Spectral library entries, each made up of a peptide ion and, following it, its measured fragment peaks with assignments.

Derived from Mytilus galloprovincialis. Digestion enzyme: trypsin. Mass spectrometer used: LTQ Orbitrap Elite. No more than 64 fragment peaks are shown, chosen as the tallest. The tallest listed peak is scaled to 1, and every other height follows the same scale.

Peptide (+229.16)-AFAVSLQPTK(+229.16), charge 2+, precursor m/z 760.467
<pre>
101.070: 0.03 Imm-Q
110.071: 0.13
120.080: 0.16 Imm-F
136.076: 0.08
143.118: 0.03
159.092: 0.04
173.149: 0.05
175.119: 0.07
186.153: 0.06
187.108: 0.03
188.160: 0.13
201.123: 0.03
219.112: 0.07
229.167: 0.05
230.170: 1.00 whole tag
237.001: 0.03
248.181: 0.30
251.248: 0.61
253.241: 0.58
253.254: 0.54
257.254: 0.94
257.268: 0.75
259.261: 0.83
259.274: 0.81
261.268: 0.90
273.212: 0.18 a1
290.149: 0.03
301.207: 0.42 b1
329.181: 0.04 internal SLQ
351.311: 0.06
376.276: 0.24 y1
387.202: 0.05
420.280: 0.16 a2
448.275: 0.38 b2
477.322: 0.08 y2
491.317: 0.13 a3
519.312: 0.49 b3
530.347: 0.06
574.376: 0.62 y3
590.386: 0.11 a4
618.381: 0.34 b4
677.411: 0.05
684.422: 0.04 y4-H2O
685.405: 0.07 y4-NH3
687.402: 0.12 b5-H2O
702.432: 0.05 y4
705.412: 0.39 b5
790.498: 0.07 a6
800.482: 0.08 b6-H2O
815.515: 0.04 y5
818.498: 0.16 b6
835.515: 0.05
874.561: 0.03
902.542: 0.08 y6
946.546: 0.07 b7
955.215: 0.03
1004.539: 0.03
1054.795: 0.03
1065.949: 0.04
1073.447: 0.04
1078.872: 0.03
1116.533: 0.03
1231.619: 0.03
1376.341: 0.04
</pre>
Reliability: very high

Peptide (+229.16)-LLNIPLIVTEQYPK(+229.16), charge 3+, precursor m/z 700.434
<pre>
103.434: 0.05
110.071: 0.05
134.996: 0.04
183.150: 0.09
203.104: 0.07
211.144: 0.06
229.060: 0.05
229.186: 1.00
230.170: 0.69 whole tag
231.097: 0.07
238.526: 0.05
240.098: 0.06
241.194: 0.04
249.684: 0.04
251.247: 0.11
253.242: 0.11
253.255: 0.12
255.248: 0.11
255.261: 0.10
257.268: 0.14
259.262: 0.13
259.275: 0.21
261.475: 0.04
343.254: 0.14 b1
374.854: 0.04
376.274: 0.16 y1
391.382: 0.06
409.218: 0.04
428.344: 0.07 a2
456.339: 0.07 b2
471.260: 0.13
473.329: 0.58 y2
473.428: 0.05
481.476: 0.05
499.369: 0.05
519.856: 0.07
532.774: 0.04
570.381: 0.67 b3
592.797: 0.05
636.392: 0.10 y3
655.467: 0.19 a4
661.491: 0.06
683.012: 0.06
683.465: 0.76 b4
757.445: 0.06
817.273: 0.06
839.958: 0.06
865.605: 0.11 a6
888.751: 0.06
890.968: 0.06
893.602: 0.44 b6
1105.174: 0.07
1134.582: 0.07
1309.999: 0.07
1320.141: 0.08
1336.745: 0.09
1380.147: 0.07
1391.209: 0.07
1445.543: 0.07
1524.039: 0.07
1589.402: 0.09
1616.401: 0.08
1735.648: 0.09
1760.146: 0.09
</pre>
Reliability: very high

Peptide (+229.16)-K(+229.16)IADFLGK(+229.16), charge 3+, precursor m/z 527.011
<pre>
110.071: 0.10
120.081: 0.10 Imm-F
136.076: 0.06
159.092: 0.05
173.149: 0.06
175.119: 0.04
186.153: 0.04
188.159: 0.04
230.170: 0.71 whole tag
247.196: 0.04
248.181: 0.07
251.247: 0.96
253.242: 0.99
255.248: 0.88
255.261: 1.00
259.261: 0.77
259.274: 0.77
279.179: 0.03
280.220: 0.07
294.217: 0.07 b1^2+
301.207: 0.18
315.258: 0.03
343.254: 0.06
350.759: 0.03 b2^2+
351.312: 0.07
376.276: 0.11 y1
386.297: 0.10
414.291: 0.22
429.301: 0.06
432.313: 0.06
433.296: 0.31 y2
456.337: 0.04
517.323: 0.07 b5^2+
545.396: 0.03
546.381: 0.14 y3
559.432: 0.05 a1
573.869: 0.03 b6^2+
587.426: 0.08 b1
616.431: 0.03
672.516: 0.05 a2
693.450: 0.22 y4
710.948: 0.03
712.957: 0.08
728.445: 0.03
729.450: 0.12
731.454: 0.06
732.461: 0.12
791.110: 0.03
808.476: 0.11 y5
814.591: 0.06
879.516: 0.11 y6
886.575: 0.75 b4
992.588: 0.05 y7
1005.641: 0.12 a5
1033.639: 0.04 b5
1118.726: 0.04
1191.723: 0.04
1262.753: 0.07
1264.755: 0.15
1268.778: 0.10
1270.774: 0.03
1271.764: 0.04
1322.897: 0.03
1421.893: 0.24
</pre>
Reliability: very high

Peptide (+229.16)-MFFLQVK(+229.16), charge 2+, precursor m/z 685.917
<pre>
101.070: 0.02 Imm-Q
110.071: 0.09
120.080: 0.11 Imm-F
136.076: 0.05
173.150: 0.04
175.156: 0.02
186.153: 0.05
188.160: 0.09
200.140: 0.03
217.133: 0.04
229.167: 0.03
230.170: 1.00 whole tag
233.165: 0.02
242.150: 0.03
245.127: 0.03
248.181: 0.08
251.121: 0.02
251.247: 0.66
253.241: 0.47
253.254: 0.54
257.255: 0.87
257.267: 0.49
258.123: 0.02
259.262: 0.80
261.268: 0.62
267.149: 0.06
279.116: 0.03
295.144: 0.08
315.259: 0.07
317.176: 0.02
321.155: 0.02
333.215: 0.17 a1
343.254: 0.08
351.311: 0.05
361.210: 0.29 b1
376.275: 0.23 y1
378.177: 0.02
389.217: 0.02 internal FLQ
426.183: 0.03
475.343: 0.14 y2
480.284: 0.11 a2
508.278: 0.31 b2
516.295: 0.03
586.371: 0.04 y3-NH3
588.373: 0.02
603.404: 0.08 y3
627.353: 0.17 a3
655.347: 0.36 b3
716.484: 0.09 y4
740.429: 0.05
768.431: 0.18 b4
785.454: 0.05
863.549: 0.03 y5
868.489: 0.03 a5
896.489: 0.13 b5
995.554: 0.03 b6
1010.615: 0.08 y6
1141.039: 0.03
1213.684: 0.04
1215.698: 0.03
1231.745: 0.02
1349.680: 0.02
1360.486: 0.02
1362.548: 0.02
</pre>
Reliability: very high

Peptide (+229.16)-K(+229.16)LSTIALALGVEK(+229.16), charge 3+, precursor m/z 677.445
<pre>
110.071: 0.12
120.081: 0.12
136.076: 0.09
185.129: 0.07
188.160: 0.05
201.124: 0.04
203.103: 0.03
230.170: 0.64 whole tag
233.129: 0.22
242.150: 0.04 internal ALG
248.180: 0.14
251.248: 0.57
253.254: 0.63
256.166: 0.03 internal ALA
257.255: 0.68
257.267: 0.45
259.262: 0.61
259.274: 0.53
261.122: 0.09
261.268: 0.72
313.242: 0.08
350.760: 0.04 b2^2+
351.311: 0.04
362.171: 0.05
376.276: 0.33 y1
394.274: 0.08 b3^2+
422.786: 0.04
427.197: 0.03
431.304: 0.03
435.793: 0.04 b4-H2O^2+
444.299: 0.04
487.307: 0.04 y2-H2O
492.337: 0.03 b5-H2O^2+
500.848: 0.05
505.317: 0.28 y2
559.434: 0.03 a1
587.427: 0.10 b1
604.386: 0.10 y3
661.407: 0.56 y4
672.517: 0.06 a2
700.513: 0.03 b2
774.492: 0.27 y5
787.541: 0.08 b3
816.553: 0.03
844.557: 0.07
845.528: 0.16 y6
860.589: 0.22
888.593: 0.15 b4
915.585: 0.09
958.608: 0.05 y7
973.672: 0.34
1001.678: 0.50 b5
1002.668: 0.06
1029.653: 0.08 y8
1044.715: 0.08 a6
1072.712: 1.00 b6
1108.106: 0.03
1185.789: 0.29 b7
1255.102: 0.03
1256.818: 0.15
1523.327: 0.03
1525.645: 0.03
1827.146: 0.08
1899.336: 0.04
</pre>
Reliability: very high